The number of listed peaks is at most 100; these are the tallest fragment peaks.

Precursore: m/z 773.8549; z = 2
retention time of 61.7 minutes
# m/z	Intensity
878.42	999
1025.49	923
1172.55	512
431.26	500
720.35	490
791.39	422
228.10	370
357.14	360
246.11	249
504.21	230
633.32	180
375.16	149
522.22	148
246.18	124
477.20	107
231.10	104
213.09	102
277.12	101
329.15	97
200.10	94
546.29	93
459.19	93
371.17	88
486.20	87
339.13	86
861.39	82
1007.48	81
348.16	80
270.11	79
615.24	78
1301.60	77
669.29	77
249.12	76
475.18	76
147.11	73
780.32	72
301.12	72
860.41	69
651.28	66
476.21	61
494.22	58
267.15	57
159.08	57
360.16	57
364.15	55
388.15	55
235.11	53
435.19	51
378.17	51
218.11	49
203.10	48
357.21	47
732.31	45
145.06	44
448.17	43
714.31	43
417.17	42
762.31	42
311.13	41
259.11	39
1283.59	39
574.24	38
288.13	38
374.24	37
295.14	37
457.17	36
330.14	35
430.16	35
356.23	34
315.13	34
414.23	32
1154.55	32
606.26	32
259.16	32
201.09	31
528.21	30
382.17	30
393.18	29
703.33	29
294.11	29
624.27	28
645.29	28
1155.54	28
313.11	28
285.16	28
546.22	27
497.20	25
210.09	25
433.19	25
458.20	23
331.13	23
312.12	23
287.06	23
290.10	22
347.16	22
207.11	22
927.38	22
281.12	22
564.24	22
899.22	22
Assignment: SGTEFFSASSDGQVK (confidence 0.99)
Modifications: none; Precursor error: +0.3 ppm; Intensity explained: 77%; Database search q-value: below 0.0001
Ions assigned:
147.11  y(1)
246.18  y(2)
374.24  y(3)
431.26  y(4)
546.29  y(5)
633.32  y(6)
720.35  y(7)
791.39  y(8)
878.42  y(9)
1025.49  y(10)
1172.55  y(11)
1301.60  y(12)
145.06  b(2)
246.11  b(3)
522.22  b(5)
669.29  b(6)
356.23  y(3)-H2O
357.21  y(3)-NH3
414.23  y(4)-NH3
703.33  y(7)-NH3
860.41  y(9)-H2O
861.39  y(9)-NH3
1007.48  y(10)-H2O
1154.55  y(11)-H2O
1155.54  y(11)-NH3
1283.59  y(12)-H2O
228.10  b(3)-H2O
357.14  b(4)-H2O
504.21  b(5)-H2O
651.28  b(6)-H2O
218.11  a(3)
494.22  a(5)
159.08  internal-GT
203.10  internal-TE-CO
207.11  internal-FS-CO
213.09  internal-TE-H2O
231.10  internal-TE
235.11  internal-FS
249.12  internal-EF-CO
259.11  internal-EF-H2O
267.15  internal-FF-CO
277.12  internal-EF
285.16  internal-GQV
290.10  internal-SSD
295.14  internal-FF
301.12  internal-DGQ
360.16  internal-TEF-H2O
378.17  internal-TEF
382.17  internal-FFS
388.15  internal-SDGQ
393.18  internal-FSAS
435.19  internal-GTEF

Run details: The sample: organism: Cuerna striata; material: spermatostyles (pooled from several males); extract: SDS-PAGE gel slice, in-gel tryptic digest; fraction: gel slice 2. Digestion protease: trypsin. What were the spectra measured on? Orbitrap Fusion Lumos.